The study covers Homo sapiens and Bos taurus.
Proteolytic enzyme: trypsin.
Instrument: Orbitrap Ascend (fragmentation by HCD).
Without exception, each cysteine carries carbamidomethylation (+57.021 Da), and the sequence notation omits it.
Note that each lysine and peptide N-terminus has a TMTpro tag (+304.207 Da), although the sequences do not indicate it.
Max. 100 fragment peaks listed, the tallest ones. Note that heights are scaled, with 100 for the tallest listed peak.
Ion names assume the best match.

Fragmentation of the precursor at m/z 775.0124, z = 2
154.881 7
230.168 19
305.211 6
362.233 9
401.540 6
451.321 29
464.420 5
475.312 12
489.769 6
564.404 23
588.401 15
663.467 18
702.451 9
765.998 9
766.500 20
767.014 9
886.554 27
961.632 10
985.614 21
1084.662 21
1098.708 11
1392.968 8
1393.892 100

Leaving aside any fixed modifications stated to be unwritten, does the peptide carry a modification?
No, there is none to report.

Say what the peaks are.
m/z 305.211: tag ion
m/z 362.233: b1
m/z 451.321: y1
m/z 475.312: b2
m/z 564.404: y2
m/z 588.401: b3
m/z 663.467: y3
m/z 702.451: b4
m/z 765.998: p-H2O 2+
m/z 766.500: p-NH3 2+
m/z 886.554: b6
m/z 961.632: y6
m/z 985.614: b7
m/z 1098.708: b8

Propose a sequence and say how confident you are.
GLLNAIVIK, 0.99

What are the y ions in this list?
y1, y2, y3 and y6.

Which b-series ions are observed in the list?
b1, b2, b3, b4, b6, b7 and b8.